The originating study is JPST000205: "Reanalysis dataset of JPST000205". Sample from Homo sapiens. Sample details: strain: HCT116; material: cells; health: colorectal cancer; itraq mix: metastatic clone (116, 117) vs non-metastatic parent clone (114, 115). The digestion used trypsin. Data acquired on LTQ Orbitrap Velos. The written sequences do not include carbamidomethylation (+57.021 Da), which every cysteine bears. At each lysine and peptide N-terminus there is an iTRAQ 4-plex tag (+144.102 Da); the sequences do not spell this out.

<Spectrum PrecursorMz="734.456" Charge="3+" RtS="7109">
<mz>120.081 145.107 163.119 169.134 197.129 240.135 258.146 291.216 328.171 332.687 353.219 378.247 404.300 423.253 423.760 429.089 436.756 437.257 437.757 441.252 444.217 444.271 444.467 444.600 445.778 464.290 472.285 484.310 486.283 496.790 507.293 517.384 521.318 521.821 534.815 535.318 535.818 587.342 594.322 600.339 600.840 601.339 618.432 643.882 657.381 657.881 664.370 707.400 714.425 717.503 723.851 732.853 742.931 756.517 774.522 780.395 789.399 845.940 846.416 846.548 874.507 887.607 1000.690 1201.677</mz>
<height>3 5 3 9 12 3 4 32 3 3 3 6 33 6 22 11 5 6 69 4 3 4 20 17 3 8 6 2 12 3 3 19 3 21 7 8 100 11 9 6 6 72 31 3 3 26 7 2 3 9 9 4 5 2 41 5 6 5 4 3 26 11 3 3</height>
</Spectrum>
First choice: SCKPIPVMLLGVTLLK
Assignment confidence: confident
Other possibilities: none found
Modified residues: only the fixed ones
Elemental formula: C93[13C]9H181N22[15N]3O23S2
Calculated monoisotopic mass: 2200.3417 Da
Share of listed intensity explained: 68%
Bonds covered: 12 of 15
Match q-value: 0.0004
Organism: Homo sapiens
Measured neutral mass: 2200.346 Da
Stretches of unproven order: S1-K3, P4-I5
Labelled peaks:
535.818: b7(2+)
601.339: b8(2+)
437.757: b5(2+)
774.522: y6
404.300: y2
291.216: y1
618.432: y4
657.881: b9(2+)
874.507: b5
517.384: y3
197.129: internal-PV
486.283: b6(2+)
887.607: y7
717.503: y5
169.134: internal-PV-CO
664.370: b3
742.931: b11(2+)
441.252: internal-IPVM
258.146: internal-GVT
1000.690: y8
328.171: internal-PVM
1201.677: b8
332.687: b3(2+)
240.135: internal-GVT-H2O
714.425: b10(2+)
756.517: y6-H2O